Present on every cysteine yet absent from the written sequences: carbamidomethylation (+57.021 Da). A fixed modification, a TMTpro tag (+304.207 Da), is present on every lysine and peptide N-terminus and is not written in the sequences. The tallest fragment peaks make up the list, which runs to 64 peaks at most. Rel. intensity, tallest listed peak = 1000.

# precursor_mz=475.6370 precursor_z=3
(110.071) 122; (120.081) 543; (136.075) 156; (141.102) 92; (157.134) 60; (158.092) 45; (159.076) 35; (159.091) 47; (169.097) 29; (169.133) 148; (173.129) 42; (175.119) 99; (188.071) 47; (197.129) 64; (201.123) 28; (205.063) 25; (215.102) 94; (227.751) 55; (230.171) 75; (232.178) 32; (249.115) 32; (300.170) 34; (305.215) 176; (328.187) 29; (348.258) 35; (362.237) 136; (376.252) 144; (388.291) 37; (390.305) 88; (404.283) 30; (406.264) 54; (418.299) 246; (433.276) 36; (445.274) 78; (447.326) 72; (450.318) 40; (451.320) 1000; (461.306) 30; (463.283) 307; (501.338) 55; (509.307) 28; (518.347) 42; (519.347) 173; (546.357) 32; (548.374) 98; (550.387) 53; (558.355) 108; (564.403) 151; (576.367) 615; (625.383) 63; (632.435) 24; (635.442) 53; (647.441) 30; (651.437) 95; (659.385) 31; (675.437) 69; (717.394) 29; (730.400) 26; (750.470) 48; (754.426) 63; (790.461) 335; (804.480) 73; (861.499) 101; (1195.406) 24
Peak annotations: 451.320 [y1 +K] | 564.403 [y2 +I] | 635.442 [y3 +A] | 750.470 [y4 +D] | 376.252 [b1 +A] | 463.283 [b2 +S] | 576.367 [b3 +L] | 675.437 [b4 +V] | 790.461 [b5 +D] | 861.499 [b6 +A] | 445.274 [b2-H2O] | 558.355 [b3-H2O] | 348.258 [a1] | 548.374 [a3] | 647.441 [a4] | 173.129 [internal-SL-CO] | 201.123 [internal-SL] | 215.102 [internal-VD] | 328.187 [internal-LVD] | 305.215 [intact tag]
Possible peptides:
1. ASLVDAIK, firm
Molecular formula: C52[13C]14H115N11[15N]4O18 | Calculated monoisotopic mass: 1423.8896 Da | Error: -0.3 ppm | Share of listed intensity explained: 52% | Bonds covered: 7 of 7 | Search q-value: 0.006 | Organism: Homo sapiens | Neutral mass: 1423.889 Da | Residues the ladder does not order: none

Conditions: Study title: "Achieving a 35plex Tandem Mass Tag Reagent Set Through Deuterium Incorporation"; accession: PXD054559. Derived from Homo sapiens. Sample details: material: cells. The sample was digested using trypsin. Spectra were acquired by HCD fragmentation.